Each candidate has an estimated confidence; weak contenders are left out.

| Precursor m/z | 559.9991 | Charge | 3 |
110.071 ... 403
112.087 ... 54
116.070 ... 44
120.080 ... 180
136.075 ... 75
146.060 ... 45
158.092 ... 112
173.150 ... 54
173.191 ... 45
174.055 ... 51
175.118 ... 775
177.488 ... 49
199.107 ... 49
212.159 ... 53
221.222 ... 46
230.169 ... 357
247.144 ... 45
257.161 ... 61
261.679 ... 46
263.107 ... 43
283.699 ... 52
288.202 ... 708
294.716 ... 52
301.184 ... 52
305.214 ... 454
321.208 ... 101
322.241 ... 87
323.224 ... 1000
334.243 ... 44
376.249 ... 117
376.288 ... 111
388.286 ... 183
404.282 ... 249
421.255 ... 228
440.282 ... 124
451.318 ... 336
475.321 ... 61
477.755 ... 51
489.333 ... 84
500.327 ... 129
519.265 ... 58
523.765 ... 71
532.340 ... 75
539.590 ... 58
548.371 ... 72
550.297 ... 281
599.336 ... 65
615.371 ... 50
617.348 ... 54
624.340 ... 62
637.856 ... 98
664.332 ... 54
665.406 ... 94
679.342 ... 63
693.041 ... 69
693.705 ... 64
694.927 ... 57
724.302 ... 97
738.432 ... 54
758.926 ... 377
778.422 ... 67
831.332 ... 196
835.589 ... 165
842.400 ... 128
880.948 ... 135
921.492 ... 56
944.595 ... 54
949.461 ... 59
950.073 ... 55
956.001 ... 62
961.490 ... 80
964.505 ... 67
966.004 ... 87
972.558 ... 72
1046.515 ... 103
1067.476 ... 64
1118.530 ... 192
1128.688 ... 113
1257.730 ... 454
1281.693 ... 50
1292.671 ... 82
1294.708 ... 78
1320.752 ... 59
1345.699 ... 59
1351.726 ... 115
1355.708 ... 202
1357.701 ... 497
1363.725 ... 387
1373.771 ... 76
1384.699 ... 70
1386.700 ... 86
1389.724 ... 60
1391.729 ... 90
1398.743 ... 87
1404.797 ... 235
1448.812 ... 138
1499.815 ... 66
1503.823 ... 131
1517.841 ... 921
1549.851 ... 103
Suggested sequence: (tmtpro)-VK(tmtpro)YEEFVR
How sure: confident
Modified residues: a TMTpro tag on the N-terminus and a TMTpro tag on K2; Formula: C66[13C]14H126N14[15N]4O20; Calculated monoisotopic mass: 1676.9747 Da; Share of listed intensity explained: 26%; Bond coverage: 7 of 7; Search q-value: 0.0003; Protein match: Calmodulin-4 (Calm4, Q9JM83); Protein positions: 136-143; Organism: Mus musculus; Neutral mass: 1676.975 Da
Ion assignments: Imm-R-NH3 (112.087) | Imm-F (120.080) | Imm-Y (136.075) | y1-NH3 (158.092) | y1 (175.118) | y2-NH3 (257.161) | whole tag (305.214) | a1 (376.288) | b1 (404.282) | y3 (421.255) | b3^2 (500.327) | y4 (550.297) | y7^2 (637.856) | y5 (679.342) | y6 (842.400) | b4 (1128.688) | b5 (1257.730) | b6 (1404.797)

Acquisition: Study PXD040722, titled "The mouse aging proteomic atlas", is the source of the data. Material from Mus musculus was analysed. Tissue pulverised in liquid nitrogen; whole-tissue lysate in Laemmli buffer or low-soluble fraction after SDS/water washes; S-Trap trypsin digestion, TMT16plex labelling, high-pH RP fractionation; nano-LC C18 on Orbitrap Fusion Lumos, positive DDA. Recorded for this sample: strain: C57BL/6J; genotype: wild type; mixed in run: ages 6, 15, 24 and 30 months. The proteins had been digested by trypsin. Mass spectrometer used: Orbitrap Fusion Lumos.